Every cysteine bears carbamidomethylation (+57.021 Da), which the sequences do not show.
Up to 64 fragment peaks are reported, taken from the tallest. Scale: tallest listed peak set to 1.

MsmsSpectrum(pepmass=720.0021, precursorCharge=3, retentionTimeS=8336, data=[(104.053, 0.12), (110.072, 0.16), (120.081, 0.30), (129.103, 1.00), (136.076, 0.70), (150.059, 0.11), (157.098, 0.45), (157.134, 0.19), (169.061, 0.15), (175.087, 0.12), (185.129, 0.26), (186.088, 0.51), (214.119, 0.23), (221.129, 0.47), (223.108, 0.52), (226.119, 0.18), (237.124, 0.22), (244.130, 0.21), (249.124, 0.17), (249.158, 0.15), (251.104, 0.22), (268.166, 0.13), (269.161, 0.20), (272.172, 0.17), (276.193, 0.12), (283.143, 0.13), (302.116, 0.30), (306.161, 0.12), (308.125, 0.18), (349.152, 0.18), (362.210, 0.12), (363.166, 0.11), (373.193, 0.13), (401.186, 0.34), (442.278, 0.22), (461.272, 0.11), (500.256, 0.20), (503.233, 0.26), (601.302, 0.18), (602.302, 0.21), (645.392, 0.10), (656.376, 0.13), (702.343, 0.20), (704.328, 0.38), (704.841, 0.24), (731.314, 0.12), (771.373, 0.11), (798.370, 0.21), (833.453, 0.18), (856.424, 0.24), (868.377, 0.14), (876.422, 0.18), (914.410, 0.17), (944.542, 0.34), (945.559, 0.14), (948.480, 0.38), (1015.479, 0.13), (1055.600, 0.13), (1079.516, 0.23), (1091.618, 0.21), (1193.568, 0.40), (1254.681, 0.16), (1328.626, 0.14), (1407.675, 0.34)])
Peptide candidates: {"GVSYGVGMPTDLLHHQAGSTM": 0.90}
Mods: none
Theoretical neutral mass: 2156.9983 Da
Precursor mass error: -6.4 ppm
Explained intensity: 34%
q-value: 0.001
Protein match: Mediator complex subunit 12 (MED12, A0A8V0Z691)
Specificity: one end was not made by the enzyme
Identified fragments: 104.053 -> imm. M; 110.072 -> imm. H; 129.103 -> a2; 136.076 -> imm. Y; 150.059 -> y1; 157.098 -> b2; 214.119 -> internal-GVG; 226.119 -> b3-H2O; 244.130 -> b3; 251.104 -> y2; 308.125 -> internal-SYG; 602.302 -> b7-H2O; 731.314 -> y7; 798.370 -> y15++; 868.377 -> y8; 876.422 -> y17++; 1079.516 -> precursor++; 1407.675 -> y13

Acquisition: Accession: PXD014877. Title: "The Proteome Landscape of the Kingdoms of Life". Protease for the digest: trypsin. The mass spectrometer used was Q Exactive, with HCD as the fragmentation method.